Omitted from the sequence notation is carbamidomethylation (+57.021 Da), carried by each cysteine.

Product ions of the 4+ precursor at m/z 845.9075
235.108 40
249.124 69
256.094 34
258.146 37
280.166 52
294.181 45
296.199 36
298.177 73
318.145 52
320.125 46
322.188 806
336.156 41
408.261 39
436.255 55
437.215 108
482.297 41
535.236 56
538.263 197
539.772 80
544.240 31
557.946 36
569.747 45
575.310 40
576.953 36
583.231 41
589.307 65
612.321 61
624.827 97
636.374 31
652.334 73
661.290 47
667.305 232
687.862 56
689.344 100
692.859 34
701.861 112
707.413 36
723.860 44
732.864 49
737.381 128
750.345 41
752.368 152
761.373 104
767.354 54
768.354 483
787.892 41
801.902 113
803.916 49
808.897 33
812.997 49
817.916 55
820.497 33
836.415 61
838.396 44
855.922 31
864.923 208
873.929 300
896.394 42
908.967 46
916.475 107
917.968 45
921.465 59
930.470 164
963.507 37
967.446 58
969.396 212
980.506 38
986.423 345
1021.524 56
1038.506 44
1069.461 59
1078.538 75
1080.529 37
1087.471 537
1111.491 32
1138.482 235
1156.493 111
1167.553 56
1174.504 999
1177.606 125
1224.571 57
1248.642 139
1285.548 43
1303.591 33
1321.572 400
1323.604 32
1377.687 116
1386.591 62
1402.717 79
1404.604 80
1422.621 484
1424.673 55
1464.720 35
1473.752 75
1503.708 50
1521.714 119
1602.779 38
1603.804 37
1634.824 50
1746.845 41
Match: GPAPLSLALAHCDVAESGLVTFSTW(diox)TETDFR
Reliability: strong, 90%
Modified residues: dioxidation on W25 | Molecular formula: C149H226N38O50S | Calculated monoisotopic mass: 3379.6031 Da | Mass error: -0.6 ppm | Cleavages seen: 20 of 30 | From protein: Cytochrome b6-f complex iron-sulfur subunit, chloroplastic (petC, P49728) | Taxon: Chlamydomonas reinhardtii
Fragment matches: 235.108 -> internal FS, 249.124 -> internal TF, 258.146 -> internal SGL, 280.166 -> internal PLS-H2O, 298.177 -> internal PLS, 318.145 -> internal TFS-H2O, 320.125 -> internal TW(diox), 322.188 -> y2, 336.156 -> internal TFS, 408.261 -> a5, 436.255 -> b5, 437.215 -> y3, 482.297 -> internal PLSLA, 535.236 -> y8-H2O++, 538.263 -> y4, 544.240 -> y8++, 636.374 -> b7, 652.334 -> b13++, 661.290 -> y10++, 667.305 -> y5, 692.859 -> b14-H2O++, 701.861 -> b14++, 707.413 -> b8, 737.381 -> b15++, 750.345 -> y6-H2O, 768.354 -> y6, 801.902 -> b16++, 820.497 -> b9, 836.415 -> b17-H2O++, 864.923 -> b18-H2O++, 873.929 -> b18++, 921.465 -> b19-H2O++, 930.470 -> b19++, 969.396 -> y7-NH3, 986.423 -> y7, 1021.524 -> b21-H2O++, 1069.461 -> y8-H2O, 1087.471 -> y8, 1156.493 -> y9-H2O, 1174.504 -> y9, 1321.572 -> y10, 1402.717 -> b14, 1404.604 -> y11-H2O, 1422.621 -> y11, 1473.752 -> b15, 1746.845 -> b18

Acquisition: The origin of the sample is Chlamydomonas reinhardtii. The study examines how the LHC-like protein LHL4, induced by UV-B and blue light photoreceptor signalling in Chlamydomonas reinhardtii, protects photosystem II under light stress. Crosslinking mass spectrometry was applied to LHL4-containing blue native gel bands from thylakoids to map its interaction with monomeric photosystem II core complexes. The peptides result from digestion with trypsin. Analysis was carried out on Orbitrap Exploris 480.